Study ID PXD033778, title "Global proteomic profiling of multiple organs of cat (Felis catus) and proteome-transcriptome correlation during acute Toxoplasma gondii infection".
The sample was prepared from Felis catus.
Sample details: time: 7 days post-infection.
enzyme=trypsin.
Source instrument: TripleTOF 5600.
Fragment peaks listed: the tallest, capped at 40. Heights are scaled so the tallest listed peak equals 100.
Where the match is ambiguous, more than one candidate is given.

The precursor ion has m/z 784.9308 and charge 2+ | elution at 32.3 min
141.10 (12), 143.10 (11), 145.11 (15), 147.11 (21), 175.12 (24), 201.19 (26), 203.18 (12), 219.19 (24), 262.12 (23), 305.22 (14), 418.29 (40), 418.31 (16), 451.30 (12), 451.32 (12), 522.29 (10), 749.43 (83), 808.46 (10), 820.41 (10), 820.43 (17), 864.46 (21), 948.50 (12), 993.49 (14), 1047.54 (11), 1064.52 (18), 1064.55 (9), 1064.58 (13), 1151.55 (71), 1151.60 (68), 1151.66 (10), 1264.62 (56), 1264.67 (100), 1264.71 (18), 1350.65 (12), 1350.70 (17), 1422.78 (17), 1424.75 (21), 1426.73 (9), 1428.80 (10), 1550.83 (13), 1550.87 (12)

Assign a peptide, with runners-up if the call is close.
[+304.2054]-LSAEDAGVFISR
Estimated confidence: near certain, 99%
Close rivals: n/a

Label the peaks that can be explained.
175.12 = y1, 418.29 = b1, 749.43 = y7, 820.43 = b5, 864.46 = y8, 948.50 = b7, 993.49 = y9, 1047.54 = b8, 1064.55 = y10, 1151.55 = y11

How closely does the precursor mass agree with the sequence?
The deviation from the calculated m/z of 784.9329 is -2.7 ppm.